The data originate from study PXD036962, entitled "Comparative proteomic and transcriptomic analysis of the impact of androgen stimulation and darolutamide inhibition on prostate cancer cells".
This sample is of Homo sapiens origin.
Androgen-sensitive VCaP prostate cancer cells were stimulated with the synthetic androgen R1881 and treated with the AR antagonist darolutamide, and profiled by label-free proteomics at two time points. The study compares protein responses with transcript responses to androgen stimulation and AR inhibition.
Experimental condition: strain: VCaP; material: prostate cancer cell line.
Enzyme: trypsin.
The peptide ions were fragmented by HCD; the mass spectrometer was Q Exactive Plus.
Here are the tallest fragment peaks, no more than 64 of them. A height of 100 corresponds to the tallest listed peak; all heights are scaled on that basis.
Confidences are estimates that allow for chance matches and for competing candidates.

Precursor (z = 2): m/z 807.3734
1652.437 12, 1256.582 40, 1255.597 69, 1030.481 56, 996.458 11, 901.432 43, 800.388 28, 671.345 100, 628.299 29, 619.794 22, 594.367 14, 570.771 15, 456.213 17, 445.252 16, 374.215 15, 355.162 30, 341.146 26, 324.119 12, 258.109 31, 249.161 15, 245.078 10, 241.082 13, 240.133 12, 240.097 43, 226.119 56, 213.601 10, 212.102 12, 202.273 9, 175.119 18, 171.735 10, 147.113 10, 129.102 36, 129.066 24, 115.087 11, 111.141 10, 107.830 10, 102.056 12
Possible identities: {"EQTPQETEPEAAQR": "firm"}
Monoisotopic mass: 1612.7329 Da | Backbone bonds with an ion: 10 of 13 | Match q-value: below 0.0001 | Protein: Ras and Rab interactor-like protein (RINL, Q6ZS11) | Position in protein: 184-197 | Protein's organism: Homo sapiens | Measured neutral mass: 1612.732 Da | Residues the ladder does not order: E1-Q2, P9-E10, A12-Q13
Fragment ions: 102.056 a1, 175.119 y1, 226.119 internal PQ, 240.097 b2-18, 241.082 b2-17, 258.109 b2, 341.146 b3-18, 355.162 internal PQE, 374.215 y3, 445.252 y4, 456.213 b4, 570.771 y10-18^2, 619.794 y11-17^2, 628.299 y11^2, 671.345 y6, 800.388 y7, 901.432 y8, 1030.481 y9, 1255.597 y11